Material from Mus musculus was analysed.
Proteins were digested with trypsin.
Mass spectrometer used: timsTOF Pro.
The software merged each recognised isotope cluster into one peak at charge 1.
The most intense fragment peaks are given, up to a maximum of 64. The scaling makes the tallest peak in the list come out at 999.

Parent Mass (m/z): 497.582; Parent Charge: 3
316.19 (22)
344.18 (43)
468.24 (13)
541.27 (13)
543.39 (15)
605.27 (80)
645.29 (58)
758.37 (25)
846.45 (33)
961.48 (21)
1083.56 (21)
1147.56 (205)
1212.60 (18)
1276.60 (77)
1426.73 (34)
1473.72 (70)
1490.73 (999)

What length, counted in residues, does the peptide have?
Its length is 11 residues.

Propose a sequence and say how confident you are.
{"K(hib)EWDLKPM(ox)ADR": "very likely"}

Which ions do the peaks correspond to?
316.19 = a2, 344.18 = b2, 541.27 = y5-CH4SO, 605.27 = y5, 645.29 = b4, 758.37 = b5, 846.45 = y7, 961.48 = y8, 1083.56 = y9-CH4SO, 1147.56 = y9, 1212.60 = y10-CH4SO, 1276.60 = y10, 1490.73 = prec

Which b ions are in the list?
b2, b4 and b5.

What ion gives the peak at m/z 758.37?
m/z 758.37: b5, the first 5 residues (KEWDL), charge 1+.